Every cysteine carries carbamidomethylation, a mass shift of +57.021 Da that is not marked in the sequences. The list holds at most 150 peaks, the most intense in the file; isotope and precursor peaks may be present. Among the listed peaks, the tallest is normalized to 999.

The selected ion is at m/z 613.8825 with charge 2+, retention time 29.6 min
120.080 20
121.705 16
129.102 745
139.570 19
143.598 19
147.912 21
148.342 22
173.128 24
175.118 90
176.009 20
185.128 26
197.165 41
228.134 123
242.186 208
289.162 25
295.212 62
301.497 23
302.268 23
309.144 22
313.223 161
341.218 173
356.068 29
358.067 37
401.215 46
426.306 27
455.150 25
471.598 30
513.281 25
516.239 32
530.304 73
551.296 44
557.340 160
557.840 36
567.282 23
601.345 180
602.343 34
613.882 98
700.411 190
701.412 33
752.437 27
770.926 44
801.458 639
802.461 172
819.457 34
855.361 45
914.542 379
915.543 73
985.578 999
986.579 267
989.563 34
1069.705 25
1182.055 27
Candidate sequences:
1. LKAITVANQIR - 0.99
Chemical formula: C54H99N17O15
Theoretical neutral mass: 1225.7507 Da
Precursor error: -0.2 ppm
Intensity explained: 68%
Cleavages seen: 8 of 10
Neutral mass: 1225.750 Da
Residues the ladder does not order: N8-I10
Explained peaks:
985.578,y9
801.458,y7
914.542,y8
986.579,y9 iso1
242.186,b2
700.411,y6
601.345,y5
802.461,y7 iso1
313.223,b3
557.340,y10 2+
613.882,p 2+
175.118,y1
530.304,y4
915.543,y8 iso1
295.212,b3-H2O
557.840,y10 2+ iso1
602.343,y5 iso1
701.412,y6 iso1
426.306,b4
185.128,int. AI
513.281,y4-NH3

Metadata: Digested with trypsin. MS used: Orbitrap Fusion.